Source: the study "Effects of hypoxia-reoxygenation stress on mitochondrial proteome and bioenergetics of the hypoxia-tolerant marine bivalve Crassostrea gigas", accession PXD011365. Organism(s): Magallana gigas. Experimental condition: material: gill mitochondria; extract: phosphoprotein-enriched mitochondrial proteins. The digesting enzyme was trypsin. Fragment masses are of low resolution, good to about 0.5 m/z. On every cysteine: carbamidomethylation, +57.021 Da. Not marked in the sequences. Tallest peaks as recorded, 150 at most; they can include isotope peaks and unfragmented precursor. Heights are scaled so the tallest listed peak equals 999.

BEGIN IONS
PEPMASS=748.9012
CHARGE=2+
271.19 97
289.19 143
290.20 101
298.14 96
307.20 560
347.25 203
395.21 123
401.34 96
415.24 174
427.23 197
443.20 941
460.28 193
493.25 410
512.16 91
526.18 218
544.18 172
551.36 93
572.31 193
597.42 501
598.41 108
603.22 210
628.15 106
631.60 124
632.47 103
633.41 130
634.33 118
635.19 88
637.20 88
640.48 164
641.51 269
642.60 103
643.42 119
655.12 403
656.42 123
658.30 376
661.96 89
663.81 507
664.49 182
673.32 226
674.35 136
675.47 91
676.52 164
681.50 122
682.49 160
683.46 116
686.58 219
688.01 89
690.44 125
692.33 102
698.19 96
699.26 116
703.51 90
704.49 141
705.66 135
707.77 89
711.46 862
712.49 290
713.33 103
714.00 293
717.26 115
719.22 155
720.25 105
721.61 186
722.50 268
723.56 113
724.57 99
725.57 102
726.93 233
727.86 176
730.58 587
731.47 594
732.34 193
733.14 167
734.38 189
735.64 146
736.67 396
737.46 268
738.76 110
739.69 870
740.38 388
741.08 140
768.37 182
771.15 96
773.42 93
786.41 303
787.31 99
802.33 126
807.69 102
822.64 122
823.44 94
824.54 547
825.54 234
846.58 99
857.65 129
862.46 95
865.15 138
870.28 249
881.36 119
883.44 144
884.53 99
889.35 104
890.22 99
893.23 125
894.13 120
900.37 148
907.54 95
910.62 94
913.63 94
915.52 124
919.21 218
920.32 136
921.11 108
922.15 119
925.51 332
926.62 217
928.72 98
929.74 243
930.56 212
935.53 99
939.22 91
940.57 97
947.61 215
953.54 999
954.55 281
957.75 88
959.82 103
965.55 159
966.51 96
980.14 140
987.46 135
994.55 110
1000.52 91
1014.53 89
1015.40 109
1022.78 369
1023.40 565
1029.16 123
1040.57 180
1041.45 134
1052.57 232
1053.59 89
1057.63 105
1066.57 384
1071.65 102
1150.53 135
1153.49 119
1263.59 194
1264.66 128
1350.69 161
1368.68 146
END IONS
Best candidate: KGSALDTLSNYLSK
Reliability: high
Calculated mass: 1495.7882 Da | Error: -0.3 ppm | Share of listed intensity explained: 19% | Bond coverage: 9 of 13 | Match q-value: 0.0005 | Protein: Saccharopine dehydrogenase (NAD(+), L-glutamate-forming) (A0A8W8LL21) | Residues: 859-872 | Taxon: Magallana gigas
Fragment assignments:
precursor-H2O²⁺ 739.69
y6 711.46
y7 824.54
y8 925.51
b8 786.41
y6 isotope 712.49
y7 isotope 825.54
b7 673.32
y8 isotope 926.62
y3 347.25
b12 1263.59
b6 572.31
y9 1040.57
b13 1350.69
y13 1368.68
b10 987.46
b11 1150.53
y9 isotope 1041.45
b12 isotope 1264.66
b8 isotope 787.31